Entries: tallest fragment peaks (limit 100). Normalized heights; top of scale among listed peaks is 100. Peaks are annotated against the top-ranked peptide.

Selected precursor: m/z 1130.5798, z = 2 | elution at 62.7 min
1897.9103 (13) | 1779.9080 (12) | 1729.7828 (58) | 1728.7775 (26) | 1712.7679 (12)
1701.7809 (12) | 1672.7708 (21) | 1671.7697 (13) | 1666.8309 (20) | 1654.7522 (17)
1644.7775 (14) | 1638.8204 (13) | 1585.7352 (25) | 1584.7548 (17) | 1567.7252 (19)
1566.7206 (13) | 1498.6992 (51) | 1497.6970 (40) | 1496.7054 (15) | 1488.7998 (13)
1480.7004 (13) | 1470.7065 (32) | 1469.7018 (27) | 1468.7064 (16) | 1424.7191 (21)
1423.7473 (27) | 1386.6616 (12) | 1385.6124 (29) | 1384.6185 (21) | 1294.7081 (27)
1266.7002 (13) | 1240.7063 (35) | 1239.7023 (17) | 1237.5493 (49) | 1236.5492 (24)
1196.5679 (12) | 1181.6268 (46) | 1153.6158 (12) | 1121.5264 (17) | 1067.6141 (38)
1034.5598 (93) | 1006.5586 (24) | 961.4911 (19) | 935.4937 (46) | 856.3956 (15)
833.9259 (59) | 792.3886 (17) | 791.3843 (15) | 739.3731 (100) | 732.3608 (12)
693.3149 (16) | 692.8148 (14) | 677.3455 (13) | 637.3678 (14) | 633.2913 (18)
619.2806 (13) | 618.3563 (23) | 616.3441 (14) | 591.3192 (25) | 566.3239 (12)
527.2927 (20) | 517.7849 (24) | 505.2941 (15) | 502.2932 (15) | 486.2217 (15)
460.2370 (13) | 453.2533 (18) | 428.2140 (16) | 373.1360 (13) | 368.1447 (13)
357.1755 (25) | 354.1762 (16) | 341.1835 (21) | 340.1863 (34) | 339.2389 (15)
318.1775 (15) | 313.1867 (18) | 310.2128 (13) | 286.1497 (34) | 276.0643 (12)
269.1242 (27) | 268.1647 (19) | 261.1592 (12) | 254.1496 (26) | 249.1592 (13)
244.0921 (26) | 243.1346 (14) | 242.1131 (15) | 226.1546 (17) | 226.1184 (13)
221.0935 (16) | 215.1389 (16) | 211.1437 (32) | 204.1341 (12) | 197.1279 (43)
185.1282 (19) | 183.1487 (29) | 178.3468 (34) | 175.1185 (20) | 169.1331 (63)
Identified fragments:
357.1755 int LEN
368.1447 y3
373.1360 int ENE
486.2217 int LENE
517.7849 b10(2+)
527.2927 b5
591.3192 b11(2+)
739.3731 b7
833.9259 b15(2+)
935.4937 b9
1034.5598 b10
1181.6268 b11
1294.7081 b12
1423.7473 b13
1424.7191 y12
1666.8309 b15
1779.9080 b16
Proposed peptide: AAIRDPDPVVFLENELLYGE (99%)
PTMs: none | Chemical formula: C103H158N24O33 | Theoretical neutral mass: 2259.1423 Da | Error: +1.2 ppm | Bonds covered: 11 of 19 | Cleavage: one end was not made by the enzyme

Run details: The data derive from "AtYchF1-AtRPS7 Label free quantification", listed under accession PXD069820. The sample was sourced from Arabidopsis thaliana. Total protein from 11-day-old whole seedlings, chloroform-methanol precipitation, urea lysis, DTT/iodoacetamide, overnight tryptic digestion, C18 desalting; label-free LC-MS/MS on an Orbitrap Fusion Lumos. The sample: material: whole seedlings; time: 11 days old. Cleavage enzyme: trypsin. Instrument and fragmentation method: Orbitrap Fusion Lumos, HCD.